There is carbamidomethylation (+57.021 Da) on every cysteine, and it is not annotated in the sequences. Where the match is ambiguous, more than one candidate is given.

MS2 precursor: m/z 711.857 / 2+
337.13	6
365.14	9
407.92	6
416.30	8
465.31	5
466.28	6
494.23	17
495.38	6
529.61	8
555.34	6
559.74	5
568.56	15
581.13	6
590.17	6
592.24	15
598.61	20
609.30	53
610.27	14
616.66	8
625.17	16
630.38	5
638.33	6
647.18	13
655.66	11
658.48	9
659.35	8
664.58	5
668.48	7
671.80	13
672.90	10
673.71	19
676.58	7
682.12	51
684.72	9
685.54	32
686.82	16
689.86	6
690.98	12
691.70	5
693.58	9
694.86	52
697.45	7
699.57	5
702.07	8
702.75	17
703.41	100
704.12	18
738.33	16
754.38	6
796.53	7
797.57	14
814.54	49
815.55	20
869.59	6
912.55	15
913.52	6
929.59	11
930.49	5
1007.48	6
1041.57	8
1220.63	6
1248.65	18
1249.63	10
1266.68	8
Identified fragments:
y3	416.30
y5	685.54
y6	814.54
y6++	407.92
y7	929.59
y7++	465.31
y9++	598.61
y10++	655.66
b3	365.14
b4	494.23
b5	609.30
b6	738.33
b8	1007.48
b9++	568.56
b10	1248.65
y4-NH3	555.34
y5-NH3	668.48
y6-H2O	796.53
y6-NH3	797.57
y7-NH3	912.55
y8-NH3	1041.57
b5-NH3	592.24
a3	337.13
a4	466.28
a10	1220.63
parent-H2O++	702.75
b4 13C	495.38
b5 13C	610.27
y6 13C	815.55
y7-NH3 13C	913.52
y7 13C	930.49
b10 13C	1249.63
Top hit: (+42.01)-ANHEDEIRQLR
Reliability: near certain, 99%
PTMs: acetylation on the N-terminus
Calculated mass: 1421.7011 Da
Bonds covered: 9 of 10
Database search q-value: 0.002

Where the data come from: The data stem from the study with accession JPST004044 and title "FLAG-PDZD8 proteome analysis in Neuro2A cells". The sample comes from Mus musculus. The sample: strain: Neuro2A; material: cells; extract: FLAG immunoprecipitate. Proteolysis was carried out with trypsin. Source instrument: LTQ Orbitrap. Fragment tolerance: 0.5 m/z.